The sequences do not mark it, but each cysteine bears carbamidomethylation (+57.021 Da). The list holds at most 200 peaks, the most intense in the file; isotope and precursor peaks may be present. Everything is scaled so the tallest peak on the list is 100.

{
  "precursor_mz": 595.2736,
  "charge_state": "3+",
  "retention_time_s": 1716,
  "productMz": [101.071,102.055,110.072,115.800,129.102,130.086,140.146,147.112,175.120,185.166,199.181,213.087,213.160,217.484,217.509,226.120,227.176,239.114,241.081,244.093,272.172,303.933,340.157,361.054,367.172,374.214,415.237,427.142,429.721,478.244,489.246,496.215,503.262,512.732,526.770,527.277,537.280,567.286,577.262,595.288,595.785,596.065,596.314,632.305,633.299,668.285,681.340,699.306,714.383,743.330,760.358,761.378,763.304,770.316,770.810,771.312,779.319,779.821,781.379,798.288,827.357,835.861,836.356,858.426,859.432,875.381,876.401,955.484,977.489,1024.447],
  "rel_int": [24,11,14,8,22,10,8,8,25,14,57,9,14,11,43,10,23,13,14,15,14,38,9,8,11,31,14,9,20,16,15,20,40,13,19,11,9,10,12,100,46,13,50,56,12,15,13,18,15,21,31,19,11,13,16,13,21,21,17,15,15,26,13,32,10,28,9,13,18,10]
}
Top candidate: ILCHEQQDQEEAQR
Confidence in the match: 0.99
Other possibilities: none found
Theoretical neutral mass: 1782.7955 Da; From protein: Serine/threonine-protein kinase 16 (Stk16, O88697); Residues: 51-64; Species: Mus musculus; Neutral mass: 1782.799 Da
Fragment ions:
mz,ion
199.181,a2
632.305,y5
503.262,y4
760.358,y6
374.214,y3
875.381,y7
835.861,y13 2+
175.120,y1
101.071,imm. Q
227.176,b2
779.319,y12 2+
779.821,y12 2+ 13C
743.330,y6-NH3
699.306,y11 2+
781.379,b6
770.810,y12-NH3 2+
827.357,y13-NH3 2+
244.093,internal QD
110.072,imm. H
836.356,y13 2+ 13C
771.312,y12-NH3 2+ 13C
512.732,b8 2+
770.316,y12-H2O 2+
102.055,imm. E
1024.447,b8
427.142,internal CHE

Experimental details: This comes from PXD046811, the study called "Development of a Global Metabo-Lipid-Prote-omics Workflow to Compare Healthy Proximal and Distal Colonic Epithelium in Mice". Taxon: Mus musculus. Recorded for this sample: genotype: wild type; health: healthy. The protease here was trypsin. These are HCD spectra acquired on Q Exactive HF-X.